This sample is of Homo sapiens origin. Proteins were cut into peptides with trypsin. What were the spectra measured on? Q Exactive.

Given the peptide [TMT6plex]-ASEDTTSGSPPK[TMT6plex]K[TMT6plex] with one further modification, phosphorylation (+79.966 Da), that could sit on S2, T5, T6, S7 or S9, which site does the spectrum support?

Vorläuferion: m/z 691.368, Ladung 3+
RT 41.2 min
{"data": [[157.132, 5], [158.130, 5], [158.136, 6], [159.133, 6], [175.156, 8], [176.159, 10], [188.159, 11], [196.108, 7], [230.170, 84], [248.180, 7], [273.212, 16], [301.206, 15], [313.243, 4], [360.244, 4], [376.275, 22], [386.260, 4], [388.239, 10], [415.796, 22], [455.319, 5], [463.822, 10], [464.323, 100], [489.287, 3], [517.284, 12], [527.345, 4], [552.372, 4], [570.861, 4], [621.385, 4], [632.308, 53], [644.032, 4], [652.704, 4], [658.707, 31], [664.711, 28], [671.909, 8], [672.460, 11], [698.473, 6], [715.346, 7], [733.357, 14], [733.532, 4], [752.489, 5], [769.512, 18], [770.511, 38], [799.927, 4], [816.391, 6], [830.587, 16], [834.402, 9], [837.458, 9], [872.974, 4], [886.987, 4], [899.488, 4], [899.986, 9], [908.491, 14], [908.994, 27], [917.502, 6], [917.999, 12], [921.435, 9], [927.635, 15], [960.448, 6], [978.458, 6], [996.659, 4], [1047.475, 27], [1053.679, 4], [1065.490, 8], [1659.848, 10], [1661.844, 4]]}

Looking at b7 at 921.435 and b8 at 978.458, the match is with S9, not with S7. A fit to b7 at 921.435 and b8 at 978.458 is obtained with S9 and not with T6. b5 at 733.357, b7 at 921.435 and b8 at 978.458: consistent with S9, not with T5. The answer is S9, corresponding to [TMT6plex]-ASEDTTSGS[Phospho]PPK[TMT6plex]K[TMT6plex].

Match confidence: 0.99
Assigned peaks: 376.275 y1 | 733.532 y2 | 830.587 y3 | 415.796 y3²⁺ | 927.635 y4 | 464.323 y4²⁺ | 301.206 b1 | 388.239 b2 | 517.284 b3 | 632.308 b4 | 733.357 b5 | 834.402 b6 | 921.435 b7 | 978.458 b8 | 996.659 y5-H3PO4 | 1053.679 y6-H3PO4 | 527.345 y6-H3PO4²⁺ | 570.861 y7-H3PO4²⁺ | 621.385 y8-H3PO4²⁺ | 671.909 y9-H3PO4²⁺ | 837.458 y12-H3PO4²⁺ | 715.346 b5-H2O | 816.391 b6-H2O | 960.448 b8-H2O | 1047.475 b9-H3PO4 | 799.927 b12-H3PO4²⁺ | 273.212 a1 | 360.244 a2 | 489.287 a3 | 658.707 precursor-H3PO4³⁺ | 455.319 internal-PK[TMT6plex] | 552.372 internal-PPK[TMT6plex] | 230.170 tag ion